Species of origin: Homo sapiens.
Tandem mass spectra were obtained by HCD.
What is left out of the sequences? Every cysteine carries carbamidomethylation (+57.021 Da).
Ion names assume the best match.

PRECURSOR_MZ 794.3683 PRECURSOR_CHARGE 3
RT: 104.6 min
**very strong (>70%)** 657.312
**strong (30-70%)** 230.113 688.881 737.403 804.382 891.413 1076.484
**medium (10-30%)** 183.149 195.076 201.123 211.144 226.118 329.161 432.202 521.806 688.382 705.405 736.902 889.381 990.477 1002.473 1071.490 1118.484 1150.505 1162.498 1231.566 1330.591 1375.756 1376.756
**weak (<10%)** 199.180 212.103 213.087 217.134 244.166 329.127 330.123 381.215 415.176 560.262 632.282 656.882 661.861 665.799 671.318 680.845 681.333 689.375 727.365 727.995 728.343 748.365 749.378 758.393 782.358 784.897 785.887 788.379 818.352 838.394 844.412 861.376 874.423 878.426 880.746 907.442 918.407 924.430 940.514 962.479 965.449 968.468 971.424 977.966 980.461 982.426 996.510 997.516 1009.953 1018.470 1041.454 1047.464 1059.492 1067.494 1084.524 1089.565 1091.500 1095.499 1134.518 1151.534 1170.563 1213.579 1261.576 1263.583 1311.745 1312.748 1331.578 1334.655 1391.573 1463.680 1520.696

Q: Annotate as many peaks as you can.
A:
y5: 657.312
y7: 891.413
b2: 230.113
y18++: 1076.484
y6: 804.382
y8: 990.477
y3: 432.202
y9: 1150.505
b11: 1231.566
y5++: 329.161
b10: 1118.484
int QP: 226.118
b2-H2O: 212.103
b9: 1047.464
b11-H2O: 1213.579
y3-NH3: 415.176
b8: 918.407
b2-NH3: 213.087
y10: 1263.583
y4: 560.262
int PFSHY: 632.282
b7: 861.376
y11: 1334.655
y13: 1520.696
y18-H2O++: 1067.494
y12: 1463.680

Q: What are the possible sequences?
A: TQPFSHYGQ(+0.98)ALCVSFPQPCR
Chance of being right: 99%
Other possibilities: none close